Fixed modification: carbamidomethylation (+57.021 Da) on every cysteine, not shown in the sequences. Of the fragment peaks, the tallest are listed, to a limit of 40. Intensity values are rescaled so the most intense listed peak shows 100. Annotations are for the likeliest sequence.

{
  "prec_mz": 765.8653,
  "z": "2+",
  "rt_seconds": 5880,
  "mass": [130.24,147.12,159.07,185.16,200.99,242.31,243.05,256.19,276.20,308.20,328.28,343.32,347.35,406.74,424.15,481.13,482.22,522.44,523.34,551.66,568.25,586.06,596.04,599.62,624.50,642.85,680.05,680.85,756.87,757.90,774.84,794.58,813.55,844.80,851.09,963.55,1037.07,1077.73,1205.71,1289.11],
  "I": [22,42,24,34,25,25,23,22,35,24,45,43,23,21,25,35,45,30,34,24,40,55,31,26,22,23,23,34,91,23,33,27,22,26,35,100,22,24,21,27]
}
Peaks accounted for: y1 at 147.12, immonium W at 159.07, a2 at 185.16, y2 at 276.20, b3-18 at 308.20, y3 at 347.35, y8^2+ at 482.22, b5 at 568.25, precursor-18^2+ at 756.87, y8 at 963.55, y10 at 1205.71
Call: [Gln->pyro-Glu]-QTLQNPWDAFAEK
Match confidence: 0.99
Next best: none close
Modified residues: cyclisation to pyroglutamate on the N-terminus; Mass error: +0.6 ppm; Share of listed intensity explained: 37%; Bond coverage: 5 of 12; Protein match: 30S ribosomal protein S1 (rpsA, A0A1S1P200); Residues: 358-370; Organism: Methylorubrum extorquens

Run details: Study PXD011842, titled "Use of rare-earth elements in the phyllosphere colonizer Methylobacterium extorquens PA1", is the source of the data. The sample is from Methylorubrum extorquens PA1. Recorded for this sample: strain: PA1; material: bacterial cells. Proteins were proteolysed with trypsin. Fragmentation: HCD; instrument: Orbitrap Fusion. Fragments were measured at unit resolution, so match them within 0.5 m/z.